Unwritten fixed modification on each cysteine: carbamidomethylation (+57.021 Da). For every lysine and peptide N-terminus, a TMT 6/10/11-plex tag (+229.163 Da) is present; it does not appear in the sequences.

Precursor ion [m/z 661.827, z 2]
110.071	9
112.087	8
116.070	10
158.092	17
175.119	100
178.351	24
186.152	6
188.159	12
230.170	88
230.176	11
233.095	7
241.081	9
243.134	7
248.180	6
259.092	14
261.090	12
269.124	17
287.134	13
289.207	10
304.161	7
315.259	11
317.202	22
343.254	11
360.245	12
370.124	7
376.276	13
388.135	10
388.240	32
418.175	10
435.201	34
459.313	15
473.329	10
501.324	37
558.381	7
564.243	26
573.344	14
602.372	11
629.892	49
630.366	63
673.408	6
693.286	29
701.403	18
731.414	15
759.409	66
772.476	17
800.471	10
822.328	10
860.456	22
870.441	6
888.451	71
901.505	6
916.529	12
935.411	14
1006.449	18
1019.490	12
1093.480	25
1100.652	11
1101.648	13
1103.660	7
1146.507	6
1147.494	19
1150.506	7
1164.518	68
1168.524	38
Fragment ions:
ion	m/z
y1	175.119
y2	304.161
y3	435.201
y4	564.243
y5	693.286
y6	822.328
y7	935.411
y8	1006.449
b1	317.202
b2	388.240
b3	501.324
b4	630.366
b5	759.409
b6	888.451
b7	1019.490
y1-NH3	158.092
y2-NH3	287.134
y3-NH3	418.175
b6-H2O	870.441
a1	289.207
a2	360.245
a3	473.329
a4	602.372
a5	731.414
a6	860.456
internal EM-CO	233.095
internal EE-H2O	241.081
internal LE	243.134
internal EE	259.092
internal EM	261.090
internal EEE-H2O	370.124
internal EEE	388.135
immonium R-NH3	112.087
intact tag	230.170
Peptide candidates:
1. SALEEEMER [0.99]
Monoisotopic mass: 1321.6387 Da
Explained intensity: 64%
Source protein: Heme oxygenase 2 (HMOX2, P30519)
Residues: 79-87
Taxon: Homo sapiens
Neutral mass: 1321.639 Da
Peptide ends: one end was not made by the enzyme
Residues the ladder does not order: none

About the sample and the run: Organisms in this study: Homo sapiens and Mus musculus. Conditions of this sample: material: patient-derived xenograft tumor; clinical group: ER-positive breast cancer; fraction: 04. The proteins underwent trypsin digestion. Instrument: LTQ Orbitrap, HCD.